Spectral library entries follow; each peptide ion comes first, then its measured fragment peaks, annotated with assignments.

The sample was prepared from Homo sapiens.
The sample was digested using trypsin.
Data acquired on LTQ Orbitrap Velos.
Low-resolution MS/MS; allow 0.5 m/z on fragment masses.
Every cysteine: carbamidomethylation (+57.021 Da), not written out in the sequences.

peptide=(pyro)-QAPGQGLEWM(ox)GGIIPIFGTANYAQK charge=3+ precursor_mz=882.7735
mz=517.36 int=25
mz=555.22 int=15
mz=571.88 int=20
mz=605.60 int=92
mz=606.39 int=14
mz=623.41 int=18 y5
mz=628.49 int=23
mz=631.35 int=14
mz=662.00 int=22 y12^2+
mz=702.21 int=28
mz=719.57 int=21 b14^2+
mz=764.59 int=12 b8
mz=795.30 int=16 y7
mz=801.57 int=19
mz=803.50 int=23
mz=811.47 int=13
mz=816.48 int=67
mz=822.52 int=47
mz=832.73 int=14
mz=833.45 int=16
mz=836.75 int=13
mz=839.37 int=25
mz=847.53 int=16
mz=849.38 int=12 y16^2+
mz=852.48 int=45 y8
mz=853.44 int=35
mz=854.65 int=35
mz=864.55 int=33
mz=865.52 int=93
mz=871.13 int=23
mz=874.48 int=23
mz=920.30 int=39
mz=942.27 int=13 y17^2+
mz=943.18 int=13
mz=977.68 int=21
mz=999.39 int=28 y9
mz=1000.47 int=14 y9 isotope
mz=1006.85 int=24 y18^2+
mz=1008.98 int=17
mz=1009.71 int=17
mz=1021.16 int=40
mz=1064.57 int=13
mz=1065.76 int=12
mz=1091.89 int=55 y20^2+
mz=1092.58 int=14
mz=1097.90 int=16
mz=1135.47 int=80
mz=1136.49 int=19
mz=1138.93 int=30
mz=1142.47 int=19
mz=1177.65 int=17 b23-H2O^2+
mz=1178.49 int=16
mz=1187.84 int=13
mz=1209.72 int=100 y11
mz=1210.81 int=58 y11 isotope
mz=1211.71 int=19
mz=1251.89 int=22
mz=1255.77 int=18
mz=1256.73 int=14
mz=1324.77 int=21 b13
mz=1325.73 int=12 b13 isotope
mz=1437.77 int=36 b14
mz=1438.72 int=37 b14 isotope
mz=1439.76 int=14
Probability: 98%